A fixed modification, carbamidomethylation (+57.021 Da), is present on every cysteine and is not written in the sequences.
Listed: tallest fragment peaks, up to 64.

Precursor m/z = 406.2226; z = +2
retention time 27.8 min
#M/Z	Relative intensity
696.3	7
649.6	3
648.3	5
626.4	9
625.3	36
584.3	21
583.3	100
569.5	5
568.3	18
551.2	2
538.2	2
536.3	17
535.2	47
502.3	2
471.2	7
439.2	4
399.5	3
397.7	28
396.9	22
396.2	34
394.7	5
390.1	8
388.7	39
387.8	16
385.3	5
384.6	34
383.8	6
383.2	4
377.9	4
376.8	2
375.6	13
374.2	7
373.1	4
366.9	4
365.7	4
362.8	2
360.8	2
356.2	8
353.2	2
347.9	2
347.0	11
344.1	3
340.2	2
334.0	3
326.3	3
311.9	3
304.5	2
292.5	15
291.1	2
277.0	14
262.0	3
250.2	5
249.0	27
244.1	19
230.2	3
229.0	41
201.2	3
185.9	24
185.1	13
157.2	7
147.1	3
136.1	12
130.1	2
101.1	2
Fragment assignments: y1 +K at 147.1, y2 +P at 244.1, y3 +E at 373.1, y5 +PL at 583.3, y5 2+ at 292.5, b1 +[Carbamyl]-G at 101.1, b2 +Q at 229.0, b4 +PL at 439.2, b5 +E at 568.3, y1-NH3 at 130.1, b5-NH3 at 551.2, b6-NH3 at 648.3, a2 at 201.2, y3-NH3 or y6 2+ at 356.2, b5 iso1 at 569.5, y5 iso1 at 584.3
Rank 1: [Carbamyl]-GQPLEPK
Match confidence: fairly high, 85%
Modified residues: carbamylation on the N-terminus; Elemental formula: C35H58N10O12; Mass error: +8.7 ppm; Bonds covered: 5 of 6; Precursor neutral mass: 810.431 Da; Residues whose order the peaks leave open: P3-L4

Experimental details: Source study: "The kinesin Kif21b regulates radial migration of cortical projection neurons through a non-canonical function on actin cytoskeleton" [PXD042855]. In terms of species, the sample is from Mus musculus. Recorded for this sample: material: brain cortex; time: embryonic day 18. Protease used: trypsin. How were the spectra acquired? On Orbitrap Exploris 480, using CID. Fragment tolerance: 0.5 m/z.